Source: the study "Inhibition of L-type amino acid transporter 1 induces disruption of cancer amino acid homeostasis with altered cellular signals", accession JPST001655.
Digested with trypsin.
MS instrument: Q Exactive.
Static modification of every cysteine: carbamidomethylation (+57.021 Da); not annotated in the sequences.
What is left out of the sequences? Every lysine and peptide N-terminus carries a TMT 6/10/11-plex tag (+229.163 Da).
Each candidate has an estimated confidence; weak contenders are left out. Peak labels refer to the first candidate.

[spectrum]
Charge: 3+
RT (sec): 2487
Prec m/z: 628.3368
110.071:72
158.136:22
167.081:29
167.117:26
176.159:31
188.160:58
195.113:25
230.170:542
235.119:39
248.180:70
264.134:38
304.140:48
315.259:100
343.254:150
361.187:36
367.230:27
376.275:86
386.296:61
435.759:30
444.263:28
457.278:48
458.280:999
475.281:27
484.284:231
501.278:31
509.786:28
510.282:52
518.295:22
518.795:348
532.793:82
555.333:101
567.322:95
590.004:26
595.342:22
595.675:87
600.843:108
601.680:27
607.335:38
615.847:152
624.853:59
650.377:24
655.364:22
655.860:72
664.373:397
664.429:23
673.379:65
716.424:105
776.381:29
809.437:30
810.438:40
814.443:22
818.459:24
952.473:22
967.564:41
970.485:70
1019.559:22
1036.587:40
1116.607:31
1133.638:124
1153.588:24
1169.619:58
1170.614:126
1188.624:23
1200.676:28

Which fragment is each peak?
b2+ 458.28, tag ion 230.17, y10-H3PO4++ 664.37, y7-H3PO4++ 518.80, y6++ 484.28, y9-H3PO4++ 615.85, b1+ 343.25, y8-H3PO4+ 1133.64, y4-NH3+ 716.42, b3+ 555.33, a1+ 315.26, y8-H3PO4++ 567.32, parent-H3PO4+++ 595.68, y1+ 376.28, immonium H 110.07, y6+ 967.56, y7-H3PO4+ 1036.59, int(PH) 235.12, y5++ 435.76, y4++ 367.23, y6-H2O++ 475.28, int(PP-CO) 167.12, int(PP) 195.11, b6-H3PO4+ 818.46

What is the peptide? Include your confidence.
LDPPPS[Phospho]PHSNRK
ID confidence: firm, 99%

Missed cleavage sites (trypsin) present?
1, namely after R11.

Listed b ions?
b1, b2 and b3.